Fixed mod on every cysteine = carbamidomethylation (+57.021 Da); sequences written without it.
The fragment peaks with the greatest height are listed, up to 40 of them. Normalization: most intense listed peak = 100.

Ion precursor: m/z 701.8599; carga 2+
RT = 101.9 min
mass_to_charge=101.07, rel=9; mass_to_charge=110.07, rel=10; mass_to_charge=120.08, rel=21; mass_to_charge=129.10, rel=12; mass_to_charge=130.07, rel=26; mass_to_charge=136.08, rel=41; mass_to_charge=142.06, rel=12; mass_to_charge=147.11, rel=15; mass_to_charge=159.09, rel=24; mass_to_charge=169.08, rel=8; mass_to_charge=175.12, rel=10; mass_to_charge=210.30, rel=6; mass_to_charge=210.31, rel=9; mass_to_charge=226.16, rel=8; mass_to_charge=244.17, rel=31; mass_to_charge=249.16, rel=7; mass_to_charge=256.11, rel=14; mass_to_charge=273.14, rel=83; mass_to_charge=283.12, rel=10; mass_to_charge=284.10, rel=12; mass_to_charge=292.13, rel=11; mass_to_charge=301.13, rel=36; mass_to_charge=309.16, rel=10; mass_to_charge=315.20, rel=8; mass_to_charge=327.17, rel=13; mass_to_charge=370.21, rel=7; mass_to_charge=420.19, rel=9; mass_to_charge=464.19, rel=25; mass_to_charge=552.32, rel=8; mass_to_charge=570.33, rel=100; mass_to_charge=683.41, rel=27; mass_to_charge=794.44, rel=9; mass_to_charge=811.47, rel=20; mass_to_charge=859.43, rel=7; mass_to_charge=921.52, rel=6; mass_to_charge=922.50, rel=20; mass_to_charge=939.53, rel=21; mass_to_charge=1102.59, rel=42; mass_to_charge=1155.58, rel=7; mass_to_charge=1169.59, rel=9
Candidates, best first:
1) NWYQQLPGTAPK - 0.99
Modifications: none
Theoretical neutral mass: 1401.7041 Da
Share of listed intensity explained: 80%
Bonds covered: 8 of 11
Source protein: Immunoglobulin lambda variable 1-44 (IGLV1-44, P01699)
Measured neutral mass: 1401.705 Da
Interpreted peaks:
y6+	570.33
a2+	273.14
y10+	1102.59
imm Y	136.08
b2+	301.13
y2+	244.17
y7+	683.41
b3+	464.19
imm W	159.09
y9+	939.53
y8+	811.47
y9-NH3+	922.50
y1+	147.11
int(PGTA)	327.17
b2-NH3+	284.10
y1-H2O+	129.10
int(YQ)	292.13
b2-H2O+	283.12
y8-NH3+	794.44
imm Q	101.07
int(YQQ)	420.19
y3+	315.20
y6-H2O+	552.32
y2-H2O+	226.16
int(QQL)	370.21
y9-H2O+	921.52

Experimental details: Material from Homo sapiens was analysed. Conditions of this sample: material: stimulated saliva; extract: LysC and trypsin digest; method: nano-LC C18 reversed phase, Q Exactive HF, top12 DDA HCD. Precursor fragmentation: HCD.